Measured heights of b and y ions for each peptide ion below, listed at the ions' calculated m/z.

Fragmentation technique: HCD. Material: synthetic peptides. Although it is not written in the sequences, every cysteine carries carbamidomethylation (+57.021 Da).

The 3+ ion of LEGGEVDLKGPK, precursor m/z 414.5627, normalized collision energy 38
147.113 130 y1
243.134 120 b2
244.166 250 y2
271.687 60 y5++
300.155 20 b3
301.187 999 y3
329.200 30 y6++
378.734 60 y7++
429.282 330 y4
471.766 30 y9++
500.277 20 y10++
542.366 330 y5
657.393 739 y6
756.461 350 y7
885.504 40 y8
942.525 30 y9
999.547 30 y10

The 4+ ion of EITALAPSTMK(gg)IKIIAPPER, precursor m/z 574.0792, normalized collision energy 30
175.119 60 y1
243.134 120 b2
249.637 200 y4++
285.156 20 y5++
341.698 10 y6++
401.214 130 y3
415.219 70 b4
462.287 20 y8++
498.267 559 y4
500.281 20 b13+++
528.303 70 b5
565.659 789 y14+++
569.304 400 y5
589.338 180 y15+++
599.340 130 b6
639.898 90 y10++
682.388 280 y6
684.394 30 y18+++
705.419 160 y11++
755.942 210 y12++
795.472 160 y7
799.458 370 y13++
847.985 999 y14++
883.503 250 y15++
940.045 60 y16++
1015.513 20 b10
1036.651 40 y9

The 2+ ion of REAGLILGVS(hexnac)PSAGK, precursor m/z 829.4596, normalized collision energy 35
147.113 170 y1
204.134 450 y2
275.171 360 y3
286.151 20 b2
362.203 110 y4
377.235 40 b7++
405.745 130 b8++
414.210 10 b4
455.279 60 b9++
459.256 999 y5
527.294 130 b5
640.378 290 b6
753.462 300 b7
810.483 420 b8
909.552 559 b9

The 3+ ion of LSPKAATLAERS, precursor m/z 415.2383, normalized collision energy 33
106.050 50 y1
201.123 280 b2
231.619 30 y4++
262.151 130 y2
288.161 30 y5++
391.194 280 y3
462.231 999 y4
473.769 190 y9++
497.308 20 b5
522.296 210 y10++
565.812 90 y11++
568.345 50 b6
575.315 300 y5
669.393 60 b7
676.362 200 y6
747.400 330 y7
818.437 719 y8
946.532 140 y9

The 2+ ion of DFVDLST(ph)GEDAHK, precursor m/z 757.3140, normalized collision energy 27
147.113 110 y1
263.103 999 b2
284.172 80 y2
355.209 110 y3
362.171 360 b3
470.236 100 y4
477.198 549 b4
519.219 80 y9++
576.732 190 y10++
590.282 310 b5
599.278 50 y5
626.266 460 y11++
656.300 340 y6
677.314 80 b6
837.314 100 y7
924.346 420 y8
1037.430 320 y9
1152.457 719 y10
1251.525 180 y11

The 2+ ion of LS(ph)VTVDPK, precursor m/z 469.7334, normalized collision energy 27
147.113 60 y1
244.166 999 y2
281.090 30 b2
359.193 30 y3
458.261 20 y4
559.309 90 y5
658.377 60 y6
695.301 20 b6
825.375 40 y7

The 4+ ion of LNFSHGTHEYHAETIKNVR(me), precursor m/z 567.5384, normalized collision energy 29
189.135 70 y1
228.134 460 b2
372.740 70 y6++
402.246 130 y3
447.714 40 b8++
472.780 160 y8++
504.264 60 y12+++
512.236 40 b9++
530.341 210 y4
541.309 280 y9++
556.953 130 y14+++
602.640 420 y15+++
622.841 190 y10++
631.650 699 y16+++
680.673 979 y17+++
687.362 140 y11++
718.687 999 y18+++
744.473 60 y6
834.926 200 y14++
873.515 60 y7
903.456 50 y15++
944.552 60 y8

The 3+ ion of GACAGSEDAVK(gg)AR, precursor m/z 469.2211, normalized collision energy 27
129.066 200 b2
175.119 150 y1
244.651 40 y3++
246.156 280 y2
289.096 310 b3
294.185 110 y4++
329.703 50 y5++
451.738 50 y7++
488.294 999 y3
495.254 90 y8++
523.765 190 y9++
559.283 180 y10++
639.299 250 y11++
658.399 250 y5
748.257 80 b8
773.426 360 y6
819.294 60 b9
902.469 90 y7
989.501 70 y8
1046.522 150 y9

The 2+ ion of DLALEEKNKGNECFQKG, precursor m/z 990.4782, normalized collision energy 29
204.134 270 y2
229.118 480 b2
300.155 999 b3
332.193 150 y3
413.239 220 b4
479.261 130 y4
542.282 140 b5
639.292 180 y5
655.320 40 y11++
671.325 140 b6
719.841 160 y12++
751.351 50 b13++
768.334 60 y6
784.362 160 y13++
824.885 50 b14++
840.904 260 y14++
876.423 310 y15++
882.377 60 y7
888.915 250 b15++
913.463 170 b8
932.965 330 y16++
939.399 290 y8
952.962 619 b16++
1041.557 90 b9
1067.494 160 y9
1098.579 30 b10
1181.537 220 y10
1212.622 40 b11
1309.632 110 y11
1341.664 80 b12
1438.674 80 y12
1567.717 20 y13

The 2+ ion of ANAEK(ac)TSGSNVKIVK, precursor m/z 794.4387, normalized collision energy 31
147.113 200 y1
186.087 420 b2
246.181 310 y2
257.124 340 b3
359.265 140 y3
386.167 110 b4
487.360 140 y4
556.273 130 b5
601.859 170 y11++
666.380 130 y12++
701.899 210 y13++
758.920 60 y14++
844.525 220 y8
931.557 679 y9
1032.605 999 y10
1101.517 120 b11
1202.710 480 y11
1331.753 190 y12
1342.696 70 b13
1441.765 40 b14

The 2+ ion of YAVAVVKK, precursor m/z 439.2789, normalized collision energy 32
147.113 150 y1
235.108 889 b2
275.208 460 y2
322.229 90 y6++
334.176 170 b3
357.747 70 y7++
374.276 300 y3
405.213 80 b4
473.345 230 y4
544.382 769 y5
643.450 999 y6
714.487 659 y7